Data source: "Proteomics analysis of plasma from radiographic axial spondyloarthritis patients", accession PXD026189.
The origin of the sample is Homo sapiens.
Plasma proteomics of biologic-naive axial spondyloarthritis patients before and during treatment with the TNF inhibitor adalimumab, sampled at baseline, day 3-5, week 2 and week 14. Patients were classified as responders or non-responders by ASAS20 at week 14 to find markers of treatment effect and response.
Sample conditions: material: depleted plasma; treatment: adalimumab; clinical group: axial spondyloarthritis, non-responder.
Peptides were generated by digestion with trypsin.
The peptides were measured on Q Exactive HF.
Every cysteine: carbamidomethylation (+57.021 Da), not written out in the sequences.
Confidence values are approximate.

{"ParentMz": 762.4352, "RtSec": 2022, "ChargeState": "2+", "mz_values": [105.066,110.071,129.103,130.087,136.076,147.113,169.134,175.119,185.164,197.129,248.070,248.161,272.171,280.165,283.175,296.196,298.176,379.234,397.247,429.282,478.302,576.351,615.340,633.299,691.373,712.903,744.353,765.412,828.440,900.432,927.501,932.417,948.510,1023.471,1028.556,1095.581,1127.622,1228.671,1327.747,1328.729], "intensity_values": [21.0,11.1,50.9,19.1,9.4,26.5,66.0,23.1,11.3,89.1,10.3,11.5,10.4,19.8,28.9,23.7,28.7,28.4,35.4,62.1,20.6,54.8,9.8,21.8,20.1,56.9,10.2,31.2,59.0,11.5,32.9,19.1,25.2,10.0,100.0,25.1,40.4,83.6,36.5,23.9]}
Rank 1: VPVTVTVHDFPGKK
ID confidence: 0.99
Modifications: none; Monoisotopic mass: 1522.8508 Da; Mass error: +3.3 ppm; Intensity explained: 82%; Backbone bonds with an ion: 11 of 13; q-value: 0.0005; From protein: Complement C3 (C3, P01024); Residues: 53-66; Species: Homo sapiens
What each peak is: 147.11 = y1 +K | 429.28 = y4 +PGK | 576.35 = y5 +F | 691.37 = y6 +D | 828.44 = y7 +H | 927.50 = y8 +V | 1028.56 = y9 +T | 1127.62 = y10 +V | 1228.67 = y11 +T | 1327.75 = y12 +V | 712.90 = y13 2+ +P | 197.13 = b2 +VP | 296.20 = b3 +V | 397.25 = b4 +T | 948.51 = b9 | 1095.58 = b10 +F | 129.10 = y1-H2O | 130.09 = y1-NH3 | 379.23 = b4-H2O | 478.30 = b5-H2O | 169.13 = a2 | 280.17 = int(PVT-H2O) | 283.18 = int(PGK) | 298.18 = int(PVT) | 110.07 = Imm-H